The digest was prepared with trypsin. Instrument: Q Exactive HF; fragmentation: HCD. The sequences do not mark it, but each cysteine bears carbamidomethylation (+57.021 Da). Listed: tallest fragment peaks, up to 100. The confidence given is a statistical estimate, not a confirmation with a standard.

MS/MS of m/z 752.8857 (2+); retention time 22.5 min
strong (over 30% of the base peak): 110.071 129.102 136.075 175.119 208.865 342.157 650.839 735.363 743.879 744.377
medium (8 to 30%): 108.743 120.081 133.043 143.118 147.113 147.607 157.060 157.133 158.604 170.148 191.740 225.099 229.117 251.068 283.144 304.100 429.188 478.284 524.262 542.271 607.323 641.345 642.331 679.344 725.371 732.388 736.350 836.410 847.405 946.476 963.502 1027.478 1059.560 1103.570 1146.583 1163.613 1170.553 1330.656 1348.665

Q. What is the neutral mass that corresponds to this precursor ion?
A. 1503.757 Da, i.e. (m/z − 1.00728) × 2.

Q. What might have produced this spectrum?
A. FGHSLVQEEFRR
Confidence: 0.99

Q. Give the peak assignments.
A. 175.119 [y1], 478.284 [y3], 607.323 [y4], 963.502 [y7], 1163.613 [y9], 650.839 [y10++], 679.344 [y11++], 342.157 [b3], 429.188 [b4], 542.271 [b5], 641.345 [b6], 1027.478 [b9], 1330.656 [b11], 847.405 [y6-NH3], 946.476 [y7-NH3], 1059.560 [y8-NH3], 1146.583 [y9-NH3], 642.331 [y10-NH3++], 524.262 [b5-H2O], 743.879 [precursor-H2O++], 744.377 [precursor-NH3++], 225.099 [HS internal], 110.071 [Imm-H], 120.081 [Imm-F]